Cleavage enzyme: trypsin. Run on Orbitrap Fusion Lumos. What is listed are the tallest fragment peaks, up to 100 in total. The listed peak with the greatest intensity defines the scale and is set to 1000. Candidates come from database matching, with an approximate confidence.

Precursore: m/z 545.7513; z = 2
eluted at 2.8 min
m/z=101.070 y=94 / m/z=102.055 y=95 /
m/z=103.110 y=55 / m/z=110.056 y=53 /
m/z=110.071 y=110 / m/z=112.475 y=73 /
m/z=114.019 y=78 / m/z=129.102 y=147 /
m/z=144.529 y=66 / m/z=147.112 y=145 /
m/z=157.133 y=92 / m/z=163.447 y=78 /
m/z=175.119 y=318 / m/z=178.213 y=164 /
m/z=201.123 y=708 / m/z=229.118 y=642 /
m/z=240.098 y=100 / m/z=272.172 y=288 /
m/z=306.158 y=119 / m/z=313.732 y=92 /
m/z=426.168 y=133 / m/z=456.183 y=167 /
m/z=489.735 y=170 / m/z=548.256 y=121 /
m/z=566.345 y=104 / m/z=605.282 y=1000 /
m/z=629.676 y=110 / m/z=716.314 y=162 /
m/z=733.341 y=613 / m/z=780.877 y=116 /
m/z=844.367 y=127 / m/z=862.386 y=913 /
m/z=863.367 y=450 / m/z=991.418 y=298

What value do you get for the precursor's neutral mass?
A neutral mass of 1089.488 Da follows from (m/z − 1.00728) × 2.

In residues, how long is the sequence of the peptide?
It has 9 residues.

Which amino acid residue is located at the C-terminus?
Arginine, R.

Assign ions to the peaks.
{"605.282": "y5", "862.386": "y7", "201.123": "a2", "229.118": "b2", "733.341": "y6", "175.119": "y1", "991.418": "y8", "716.314": "y6-NH3", "844.367": "y7-H2O", "548.256": "y4", "306.158": "y2", "102.055": "imm E", "101.070": "imm Q"}

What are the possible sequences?
1. VEEQGNQMR (confident, 99%)